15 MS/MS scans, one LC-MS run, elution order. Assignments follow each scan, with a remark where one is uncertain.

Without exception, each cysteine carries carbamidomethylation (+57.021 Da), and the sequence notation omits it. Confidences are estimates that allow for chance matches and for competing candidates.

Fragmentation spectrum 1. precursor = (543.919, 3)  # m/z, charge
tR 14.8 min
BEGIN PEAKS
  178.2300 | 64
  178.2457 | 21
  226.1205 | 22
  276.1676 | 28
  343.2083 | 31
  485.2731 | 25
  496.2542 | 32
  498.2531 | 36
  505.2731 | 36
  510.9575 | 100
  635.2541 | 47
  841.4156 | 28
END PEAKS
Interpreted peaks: 343.2083 is y3+ +APR, 841.4156 is y8+, 498.2531 is y10++ +PG, 635.2541 is b5+
First choice: RAT[+79.9663]PEPGPESGQAPR (55%)
Neutral mass: 1628.735 Da

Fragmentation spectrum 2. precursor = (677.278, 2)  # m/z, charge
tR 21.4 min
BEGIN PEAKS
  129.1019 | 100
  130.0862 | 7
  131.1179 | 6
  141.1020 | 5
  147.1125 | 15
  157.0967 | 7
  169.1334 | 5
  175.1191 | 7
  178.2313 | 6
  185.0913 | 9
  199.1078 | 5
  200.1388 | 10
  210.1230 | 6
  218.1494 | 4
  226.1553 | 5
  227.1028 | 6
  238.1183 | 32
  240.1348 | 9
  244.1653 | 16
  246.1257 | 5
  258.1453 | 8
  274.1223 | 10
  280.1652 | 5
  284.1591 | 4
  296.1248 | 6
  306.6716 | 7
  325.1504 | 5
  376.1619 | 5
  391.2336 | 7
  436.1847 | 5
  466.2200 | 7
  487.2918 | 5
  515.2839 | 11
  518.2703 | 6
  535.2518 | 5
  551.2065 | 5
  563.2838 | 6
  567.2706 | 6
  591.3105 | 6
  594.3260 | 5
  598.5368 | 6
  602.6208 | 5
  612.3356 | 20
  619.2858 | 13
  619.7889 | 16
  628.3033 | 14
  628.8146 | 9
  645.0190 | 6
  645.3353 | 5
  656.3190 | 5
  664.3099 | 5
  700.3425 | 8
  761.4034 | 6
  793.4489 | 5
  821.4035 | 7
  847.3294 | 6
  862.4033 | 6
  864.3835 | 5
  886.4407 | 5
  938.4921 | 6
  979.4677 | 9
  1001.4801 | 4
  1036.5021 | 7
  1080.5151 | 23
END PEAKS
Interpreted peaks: 147.1125 is y1+ +K, 244.1653 is y2+ +P, 391.2336 is y3+ +F, 563.2838 is y5+ +GD, 700.3425 is y6+ +H, 886.4407 is y8+ +SV, 129.1019 is y1-H2O+, 130.0862 is y1-NH3+, 226.1553 is y2-H2O+, 535.2518 is y11-H3PO4++
First choice: EGS[+79.9663]GGSVHGDFPK (85%); else EGSGGS[+79.9663]VHGDFPK (5%)
The site of the modification is ambiguous.
Intensity explained: 30%; Backbone bonds with an ion: 6 of 12; Neutral mass: 1352.541 Da; Order not shown by the fragments: E1-G5, S6-V7, G9-D10

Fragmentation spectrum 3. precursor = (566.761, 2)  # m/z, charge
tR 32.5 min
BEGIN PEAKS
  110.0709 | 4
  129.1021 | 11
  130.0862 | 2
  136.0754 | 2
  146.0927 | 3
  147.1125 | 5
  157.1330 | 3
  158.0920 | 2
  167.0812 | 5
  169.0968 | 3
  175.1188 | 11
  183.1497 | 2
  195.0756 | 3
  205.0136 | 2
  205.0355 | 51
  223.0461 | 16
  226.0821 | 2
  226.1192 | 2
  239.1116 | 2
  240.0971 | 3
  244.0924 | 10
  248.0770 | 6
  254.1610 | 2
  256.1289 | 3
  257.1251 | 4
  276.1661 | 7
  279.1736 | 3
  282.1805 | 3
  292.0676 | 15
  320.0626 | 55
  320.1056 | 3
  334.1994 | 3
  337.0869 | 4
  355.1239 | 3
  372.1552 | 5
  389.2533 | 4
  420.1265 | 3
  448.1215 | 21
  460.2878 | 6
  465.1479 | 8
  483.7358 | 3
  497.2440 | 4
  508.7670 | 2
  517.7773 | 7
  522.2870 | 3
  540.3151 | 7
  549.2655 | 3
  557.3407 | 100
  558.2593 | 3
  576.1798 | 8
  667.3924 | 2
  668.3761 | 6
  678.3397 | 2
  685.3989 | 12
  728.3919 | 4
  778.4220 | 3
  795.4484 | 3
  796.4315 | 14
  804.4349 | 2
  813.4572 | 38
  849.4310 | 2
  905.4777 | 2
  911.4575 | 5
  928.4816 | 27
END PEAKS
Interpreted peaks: 147.1125 is y1+ +K, 389.2533 is y3+ +KN, 460.2878 is y4+ +A, 557.3407 is y5+ +P, 279.1736 is y5++, 576.1798 is b5+, 129.1021 is y1-H2O+, 130.0862 is y1-NH3+, 540.3151 is y5-NH3+, 668.3761 is y6-H2O+
First choice: SDEDEPAKNK (40%)
Neutral mass: 1131.507 Da

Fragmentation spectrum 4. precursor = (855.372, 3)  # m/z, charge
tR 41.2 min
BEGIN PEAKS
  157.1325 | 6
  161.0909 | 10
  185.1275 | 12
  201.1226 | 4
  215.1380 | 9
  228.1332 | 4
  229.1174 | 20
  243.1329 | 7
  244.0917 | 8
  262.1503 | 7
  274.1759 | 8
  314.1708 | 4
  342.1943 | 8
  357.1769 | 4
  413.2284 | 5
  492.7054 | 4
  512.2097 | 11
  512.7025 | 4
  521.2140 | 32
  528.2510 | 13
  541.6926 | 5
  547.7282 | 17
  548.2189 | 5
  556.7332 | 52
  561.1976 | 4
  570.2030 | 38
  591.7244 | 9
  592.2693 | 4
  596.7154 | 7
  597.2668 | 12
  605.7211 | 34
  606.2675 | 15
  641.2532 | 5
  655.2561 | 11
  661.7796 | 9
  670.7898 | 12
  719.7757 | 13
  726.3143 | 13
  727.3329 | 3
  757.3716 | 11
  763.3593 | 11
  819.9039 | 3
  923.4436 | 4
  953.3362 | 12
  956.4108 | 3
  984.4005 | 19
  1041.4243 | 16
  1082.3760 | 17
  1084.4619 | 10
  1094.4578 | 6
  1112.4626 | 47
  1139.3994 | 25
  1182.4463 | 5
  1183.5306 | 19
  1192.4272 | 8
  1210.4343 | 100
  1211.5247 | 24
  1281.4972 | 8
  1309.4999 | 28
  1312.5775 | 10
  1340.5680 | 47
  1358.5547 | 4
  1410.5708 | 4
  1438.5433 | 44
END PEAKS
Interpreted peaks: no assignments
First choice: none found
Neutral mass: 2563.094 Da

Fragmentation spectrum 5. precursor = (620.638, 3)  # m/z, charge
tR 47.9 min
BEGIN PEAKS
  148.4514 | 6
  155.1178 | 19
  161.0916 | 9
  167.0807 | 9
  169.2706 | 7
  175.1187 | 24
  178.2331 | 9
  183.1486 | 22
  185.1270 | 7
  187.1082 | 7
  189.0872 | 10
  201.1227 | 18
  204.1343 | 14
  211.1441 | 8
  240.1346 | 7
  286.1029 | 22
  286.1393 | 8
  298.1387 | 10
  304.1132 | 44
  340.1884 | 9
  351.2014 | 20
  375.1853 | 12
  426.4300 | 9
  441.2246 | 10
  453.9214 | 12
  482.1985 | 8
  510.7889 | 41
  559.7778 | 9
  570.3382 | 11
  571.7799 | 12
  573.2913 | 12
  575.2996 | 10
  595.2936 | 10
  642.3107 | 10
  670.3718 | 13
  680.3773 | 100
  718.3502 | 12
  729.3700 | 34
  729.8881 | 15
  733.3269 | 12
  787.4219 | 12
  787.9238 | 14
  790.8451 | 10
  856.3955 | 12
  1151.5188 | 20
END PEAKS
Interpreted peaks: 175.1187 is y1+ +R, 670.3718 is y5+, 559.7778 is y9++, 729.3700 is y12++ +PLE, 189.0872 is b2+ +TS, 304.1132 is b3+ +D, 510.7889 is y9-H3PO4++, 680.3773 is y12-H3PO4++, 787.4219 is y14-H3PO4++, 286.1029 is b3-H2O+, 161.0916 is a2+, 183.1486 is internal-PL-CO, 185.1270 is internal-LA, 211.1441 is internal-PL, 340.1884 is internal-PLE, 787.9238 is y14-H3PO4++ iso1
First choice: TSDVPLEPLAS[+79.9663]PNQRR (90%)
Intensity explained: 53%; Backbone bonds with an ion: 6 of 15; Neutral mass: 1858.892 Da; Order not shown by the fragments: T1-S2, P5-E7, P8-S11, P12-R15

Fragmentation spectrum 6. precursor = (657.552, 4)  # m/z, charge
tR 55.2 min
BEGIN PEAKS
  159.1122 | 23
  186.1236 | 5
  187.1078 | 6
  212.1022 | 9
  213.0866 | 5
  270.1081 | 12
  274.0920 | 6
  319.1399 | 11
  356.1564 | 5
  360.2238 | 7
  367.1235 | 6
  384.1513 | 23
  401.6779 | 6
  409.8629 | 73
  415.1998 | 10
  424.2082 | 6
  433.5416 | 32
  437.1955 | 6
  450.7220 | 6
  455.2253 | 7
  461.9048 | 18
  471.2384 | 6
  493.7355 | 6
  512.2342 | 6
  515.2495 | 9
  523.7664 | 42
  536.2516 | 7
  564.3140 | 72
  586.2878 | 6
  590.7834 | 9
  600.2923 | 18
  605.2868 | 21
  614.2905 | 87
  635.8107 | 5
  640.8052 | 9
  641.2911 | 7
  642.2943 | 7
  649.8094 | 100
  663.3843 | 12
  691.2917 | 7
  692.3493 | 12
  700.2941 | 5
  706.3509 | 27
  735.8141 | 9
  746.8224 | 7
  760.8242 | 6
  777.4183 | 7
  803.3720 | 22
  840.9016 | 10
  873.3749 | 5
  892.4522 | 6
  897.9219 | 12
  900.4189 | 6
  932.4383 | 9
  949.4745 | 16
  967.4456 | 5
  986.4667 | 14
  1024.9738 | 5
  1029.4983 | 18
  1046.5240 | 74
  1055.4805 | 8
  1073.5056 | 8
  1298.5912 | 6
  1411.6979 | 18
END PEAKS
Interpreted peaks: no assignments
First choice: unknown
Neutral mass: 2626.179 Da

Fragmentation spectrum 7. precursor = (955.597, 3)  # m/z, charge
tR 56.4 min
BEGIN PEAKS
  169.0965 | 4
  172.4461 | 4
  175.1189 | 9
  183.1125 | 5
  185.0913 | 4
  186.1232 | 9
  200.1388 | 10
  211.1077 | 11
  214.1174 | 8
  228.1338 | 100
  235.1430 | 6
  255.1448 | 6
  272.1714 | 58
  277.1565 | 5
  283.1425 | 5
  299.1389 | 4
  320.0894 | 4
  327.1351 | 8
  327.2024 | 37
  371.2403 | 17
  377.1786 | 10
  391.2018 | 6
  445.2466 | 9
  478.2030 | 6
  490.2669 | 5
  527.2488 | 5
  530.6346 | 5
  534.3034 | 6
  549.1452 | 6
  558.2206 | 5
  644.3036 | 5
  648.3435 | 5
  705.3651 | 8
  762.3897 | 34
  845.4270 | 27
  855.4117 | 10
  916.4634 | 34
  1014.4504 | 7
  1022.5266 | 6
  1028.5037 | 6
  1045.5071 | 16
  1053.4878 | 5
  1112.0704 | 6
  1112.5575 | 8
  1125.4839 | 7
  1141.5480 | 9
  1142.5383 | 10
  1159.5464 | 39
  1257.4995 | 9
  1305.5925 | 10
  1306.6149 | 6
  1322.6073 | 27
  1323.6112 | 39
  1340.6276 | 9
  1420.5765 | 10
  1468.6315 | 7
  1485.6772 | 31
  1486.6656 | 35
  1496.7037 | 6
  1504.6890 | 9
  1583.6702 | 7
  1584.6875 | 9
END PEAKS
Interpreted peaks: no assignments
First choice: unknown
Neutral mass: 2863.769 Da

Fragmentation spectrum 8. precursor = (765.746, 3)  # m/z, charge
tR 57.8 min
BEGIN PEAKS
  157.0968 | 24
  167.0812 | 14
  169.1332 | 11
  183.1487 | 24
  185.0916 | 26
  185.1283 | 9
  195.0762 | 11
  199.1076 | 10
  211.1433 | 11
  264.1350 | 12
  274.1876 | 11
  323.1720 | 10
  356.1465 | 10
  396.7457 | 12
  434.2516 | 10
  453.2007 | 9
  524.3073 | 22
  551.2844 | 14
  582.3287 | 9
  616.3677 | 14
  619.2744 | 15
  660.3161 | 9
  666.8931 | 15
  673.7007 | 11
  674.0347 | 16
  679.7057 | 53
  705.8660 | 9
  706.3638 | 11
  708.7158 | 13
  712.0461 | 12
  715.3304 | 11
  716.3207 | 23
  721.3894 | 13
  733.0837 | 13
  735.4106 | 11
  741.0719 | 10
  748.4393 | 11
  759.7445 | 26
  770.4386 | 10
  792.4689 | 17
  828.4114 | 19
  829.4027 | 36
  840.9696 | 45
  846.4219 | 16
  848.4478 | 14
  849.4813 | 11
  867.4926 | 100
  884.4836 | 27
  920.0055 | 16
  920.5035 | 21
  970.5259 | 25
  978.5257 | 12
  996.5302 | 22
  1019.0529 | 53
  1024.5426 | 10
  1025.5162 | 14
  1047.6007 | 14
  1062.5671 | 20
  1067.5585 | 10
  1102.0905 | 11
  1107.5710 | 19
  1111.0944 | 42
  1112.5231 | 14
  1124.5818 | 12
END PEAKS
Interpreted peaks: no assignments
First choice: unknown
Neutral mass: 2294.216 Da

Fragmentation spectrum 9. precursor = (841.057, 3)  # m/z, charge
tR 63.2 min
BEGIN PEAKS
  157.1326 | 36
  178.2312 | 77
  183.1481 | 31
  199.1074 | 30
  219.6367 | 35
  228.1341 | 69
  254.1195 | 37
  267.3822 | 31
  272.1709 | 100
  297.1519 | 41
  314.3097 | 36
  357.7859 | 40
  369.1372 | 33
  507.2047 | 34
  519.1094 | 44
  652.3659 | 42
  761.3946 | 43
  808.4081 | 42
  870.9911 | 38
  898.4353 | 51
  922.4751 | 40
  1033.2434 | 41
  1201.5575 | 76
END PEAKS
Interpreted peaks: no assignments
First choice: no reliable match
Neutral mass: 2520.149 Da

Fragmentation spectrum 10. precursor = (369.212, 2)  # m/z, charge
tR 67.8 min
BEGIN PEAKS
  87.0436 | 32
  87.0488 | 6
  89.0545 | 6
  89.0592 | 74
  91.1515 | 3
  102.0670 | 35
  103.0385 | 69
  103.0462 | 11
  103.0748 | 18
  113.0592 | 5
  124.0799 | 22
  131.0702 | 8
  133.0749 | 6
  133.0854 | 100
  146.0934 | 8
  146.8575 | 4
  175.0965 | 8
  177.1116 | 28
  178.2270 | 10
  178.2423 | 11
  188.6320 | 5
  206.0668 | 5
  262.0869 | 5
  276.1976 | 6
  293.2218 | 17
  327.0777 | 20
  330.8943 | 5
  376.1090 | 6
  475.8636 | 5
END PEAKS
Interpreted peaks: no assignments
First choice: no confident match
Neutral mass: 736.409 Da

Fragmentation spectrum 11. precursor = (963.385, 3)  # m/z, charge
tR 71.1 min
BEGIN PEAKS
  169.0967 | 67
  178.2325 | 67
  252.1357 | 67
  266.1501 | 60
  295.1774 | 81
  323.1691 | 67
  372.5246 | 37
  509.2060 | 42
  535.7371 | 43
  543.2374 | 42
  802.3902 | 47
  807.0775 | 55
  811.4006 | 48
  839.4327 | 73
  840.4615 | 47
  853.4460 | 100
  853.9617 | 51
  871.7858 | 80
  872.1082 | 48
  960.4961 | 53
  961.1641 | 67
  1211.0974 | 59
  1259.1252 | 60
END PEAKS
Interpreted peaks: no assignments
First choice: not identified
Neutral mass: 2887.133 Da

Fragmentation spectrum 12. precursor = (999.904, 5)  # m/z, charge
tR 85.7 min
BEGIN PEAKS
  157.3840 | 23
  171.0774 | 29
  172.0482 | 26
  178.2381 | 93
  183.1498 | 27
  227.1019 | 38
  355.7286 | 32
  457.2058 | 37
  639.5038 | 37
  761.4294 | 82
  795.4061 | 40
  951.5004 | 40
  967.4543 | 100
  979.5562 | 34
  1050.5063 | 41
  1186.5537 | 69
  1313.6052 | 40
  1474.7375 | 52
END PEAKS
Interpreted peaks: no assignments
First choice: no confident match
Neutral mass: 4994.484 Da

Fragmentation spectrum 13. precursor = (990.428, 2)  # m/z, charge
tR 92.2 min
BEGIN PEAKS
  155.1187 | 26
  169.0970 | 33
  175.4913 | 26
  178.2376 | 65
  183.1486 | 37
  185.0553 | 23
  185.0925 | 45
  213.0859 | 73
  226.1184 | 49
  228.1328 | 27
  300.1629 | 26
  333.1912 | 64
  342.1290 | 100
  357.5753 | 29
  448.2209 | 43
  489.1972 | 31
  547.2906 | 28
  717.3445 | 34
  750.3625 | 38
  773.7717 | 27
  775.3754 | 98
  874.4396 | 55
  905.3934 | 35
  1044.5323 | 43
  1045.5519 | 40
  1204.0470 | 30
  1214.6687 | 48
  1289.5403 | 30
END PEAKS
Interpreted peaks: no assignments
First choice: not identified
Neutral mass: 1978.841 Da

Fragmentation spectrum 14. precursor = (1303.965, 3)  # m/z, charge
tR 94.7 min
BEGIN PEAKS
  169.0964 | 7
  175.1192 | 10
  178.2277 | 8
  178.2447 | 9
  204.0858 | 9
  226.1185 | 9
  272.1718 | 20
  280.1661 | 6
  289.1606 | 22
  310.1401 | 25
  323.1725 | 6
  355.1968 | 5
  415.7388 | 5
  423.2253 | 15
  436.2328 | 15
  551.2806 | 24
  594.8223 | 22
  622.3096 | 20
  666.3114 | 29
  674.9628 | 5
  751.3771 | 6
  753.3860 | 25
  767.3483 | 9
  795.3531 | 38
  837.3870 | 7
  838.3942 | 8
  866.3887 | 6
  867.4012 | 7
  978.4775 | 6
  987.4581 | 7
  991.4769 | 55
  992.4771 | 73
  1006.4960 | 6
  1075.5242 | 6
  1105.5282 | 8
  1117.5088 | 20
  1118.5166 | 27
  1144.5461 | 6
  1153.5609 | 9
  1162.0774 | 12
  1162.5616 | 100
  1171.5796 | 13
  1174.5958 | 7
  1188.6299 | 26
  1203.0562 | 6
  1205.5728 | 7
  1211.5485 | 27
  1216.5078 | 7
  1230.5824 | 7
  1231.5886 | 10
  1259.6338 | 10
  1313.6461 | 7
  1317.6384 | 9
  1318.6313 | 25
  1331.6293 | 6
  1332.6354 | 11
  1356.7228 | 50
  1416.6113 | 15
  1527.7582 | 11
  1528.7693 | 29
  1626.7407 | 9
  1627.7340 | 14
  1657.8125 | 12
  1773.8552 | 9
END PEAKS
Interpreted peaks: no assignments
First choice: not identified
Neutral mass: 3908.873 Da

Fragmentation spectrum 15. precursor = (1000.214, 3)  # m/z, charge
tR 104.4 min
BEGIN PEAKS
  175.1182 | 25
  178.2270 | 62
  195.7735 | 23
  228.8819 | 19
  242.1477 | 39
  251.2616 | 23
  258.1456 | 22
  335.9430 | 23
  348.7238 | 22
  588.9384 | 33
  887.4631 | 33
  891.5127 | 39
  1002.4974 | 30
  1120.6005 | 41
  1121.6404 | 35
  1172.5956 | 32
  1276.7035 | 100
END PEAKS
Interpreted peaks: 175.1182 is y1+ +R, 891.5127 is y8+, 1120.6005 is y10+ +TQ, 1276.7035 is y12+ +GV, 242.1477 is b2+ +IQ, 258.1456 is internal-GIS
First choice: IQVNDQIVEVDGISLVGVTQNFAATVLR (60%)
Neutral mass: 2997.620 Da

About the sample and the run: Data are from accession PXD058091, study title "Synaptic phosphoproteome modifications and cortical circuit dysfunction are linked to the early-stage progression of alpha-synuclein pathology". The biological material was derived from Mus musculus. Cortex homogenized in ammonium bicarbonate with inhibitors, acetone precipitated, reduced/alkylated (iodoethanol), barocycler trypsin digestion, C18 desalting, PolyMAC phosphopeptide enrichment; nanoLC C18 160-min gradient, Orbitrap Fusion Lumos DDA HCD. Experimental condition: strain: C57; material: sensorimotor cortex homogenate; treatment: alpha-synuclein preformed fibrils; time: 3 months post-injection; extract: phosphopeptide enrichment (PolyMAC). For digestion, trypsin was used. Instrument: Orbitrap Fusion Lumos; fragmentation: HCD.